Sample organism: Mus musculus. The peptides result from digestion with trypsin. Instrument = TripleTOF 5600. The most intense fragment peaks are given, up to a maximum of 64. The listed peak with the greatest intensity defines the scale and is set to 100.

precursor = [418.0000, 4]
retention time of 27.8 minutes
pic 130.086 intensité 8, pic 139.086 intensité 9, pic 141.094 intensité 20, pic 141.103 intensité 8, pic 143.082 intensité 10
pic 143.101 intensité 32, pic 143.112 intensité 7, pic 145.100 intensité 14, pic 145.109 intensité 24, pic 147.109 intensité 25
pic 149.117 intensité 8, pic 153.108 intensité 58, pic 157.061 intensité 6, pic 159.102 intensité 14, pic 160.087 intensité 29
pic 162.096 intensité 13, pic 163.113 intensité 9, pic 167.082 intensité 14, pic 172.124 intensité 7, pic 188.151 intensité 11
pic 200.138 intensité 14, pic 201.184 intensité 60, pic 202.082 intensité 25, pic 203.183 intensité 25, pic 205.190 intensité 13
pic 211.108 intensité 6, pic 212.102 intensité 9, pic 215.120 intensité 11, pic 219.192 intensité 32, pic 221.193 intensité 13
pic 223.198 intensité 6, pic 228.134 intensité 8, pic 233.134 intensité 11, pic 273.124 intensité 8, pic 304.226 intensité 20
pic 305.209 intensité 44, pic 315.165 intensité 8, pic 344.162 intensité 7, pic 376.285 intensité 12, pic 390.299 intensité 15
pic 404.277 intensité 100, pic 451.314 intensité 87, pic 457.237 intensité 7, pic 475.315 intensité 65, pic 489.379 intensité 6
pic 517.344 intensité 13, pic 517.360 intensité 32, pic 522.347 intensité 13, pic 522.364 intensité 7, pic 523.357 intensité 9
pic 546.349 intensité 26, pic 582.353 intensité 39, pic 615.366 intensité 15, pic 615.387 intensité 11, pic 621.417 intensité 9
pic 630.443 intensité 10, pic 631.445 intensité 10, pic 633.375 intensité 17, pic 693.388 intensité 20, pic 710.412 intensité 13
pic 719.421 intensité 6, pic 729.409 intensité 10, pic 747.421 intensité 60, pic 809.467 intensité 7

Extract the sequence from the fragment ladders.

Precursor (4+) at m/z 418.0000: neutral mass 1667.971 Da.

Beginning at water plus a proton (19.018), read the y ions from the C-terminus:
y1 451.314: +432.296 = K(+304.21)
y2 582.353: +131.039 = M
y3 710.412: +128.059 = Q
y4 809.467: +99.055 = V
What remains between the final y ion and the whole peptide (MH+)? 859.51 = unidentified residues

b series, N-terminal end first, starting from the mass of a proton (1.007):
b1 404.277: +403.270 = V with the terminal +304.21
b2 475.315: +71.038 = A
b3 546.349: +71.034 = A
b4 633.375: +87.026 = S
b5 747.421: +114.046 = N

b 747.421 plus y 809.467 differs from the neutral mass plus two protons by 113.10 = L/I

It matches [iTRAQ8plex]-VAASNIVQMK[iTRAQ8plex], which is 1667.985 Da by calculation. The steps do not tell L from I, so the letters chosen there are not shown by the ladders.

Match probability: 0.99
Ion assignments:
whole tag: 305.209
internal-SNI: 315.165
a1: 376.285
b1: 404.277
y1: 451.314
b2: 475.315
b3: 546.349
y2: 582.353
b4-H2O: 615.366
b4: 633.375
y3-NH3: 693.388
y3: 710.412
b5-H2O: 729.409
b5: 747.421
y4: 809.467